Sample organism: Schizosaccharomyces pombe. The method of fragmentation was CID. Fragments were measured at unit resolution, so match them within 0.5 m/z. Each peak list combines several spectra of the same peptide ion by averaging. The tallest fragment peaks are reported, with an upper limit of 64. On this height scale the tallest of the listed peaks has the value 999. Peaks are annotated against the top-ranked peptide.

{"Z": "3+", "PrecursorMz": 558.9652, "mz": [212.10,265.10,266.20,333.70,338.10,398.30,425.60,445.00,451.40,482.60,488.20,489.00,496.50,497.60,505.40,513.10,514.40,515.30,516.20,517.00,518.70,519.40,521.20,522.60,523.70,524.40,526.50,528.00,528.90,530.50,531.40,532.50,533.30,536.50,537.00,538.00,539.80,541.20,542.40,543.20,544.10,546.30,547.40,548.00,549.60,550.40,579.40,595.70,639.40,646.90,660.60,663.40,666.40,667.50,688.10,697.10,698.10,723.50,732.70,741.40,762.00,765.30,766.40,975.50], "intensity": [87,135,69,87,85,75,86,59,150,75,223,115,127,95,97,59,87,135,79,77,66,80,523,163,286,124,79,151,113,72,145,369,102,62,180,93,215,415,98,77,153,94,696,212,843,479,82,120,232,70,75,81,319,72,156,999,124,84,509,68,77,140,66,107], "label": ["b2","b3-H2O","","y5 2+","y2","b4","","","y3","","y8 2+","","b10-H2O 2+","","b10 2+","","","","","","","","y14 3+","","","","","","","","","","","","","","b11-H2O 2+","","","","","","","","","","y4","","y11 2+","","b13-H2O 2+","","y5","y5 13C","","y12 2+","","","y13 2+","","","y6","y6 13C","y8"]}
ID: NPADSSKPIVSQIYR, 0.99
PTMs: none
Molecular formula: C73H119N21O24
Calculated monoisotopic mass: 1673.8737 Da
Bonds covered: 10 of 14
Protein: Chromatin structure-remodeling complex subunit rsc1 (rsc1, O74964)
Residues: 363-377
Organism: Schizosaccharomyces pombe
Stretches of unproven order: S5-K7, P8-I9, Y14-R15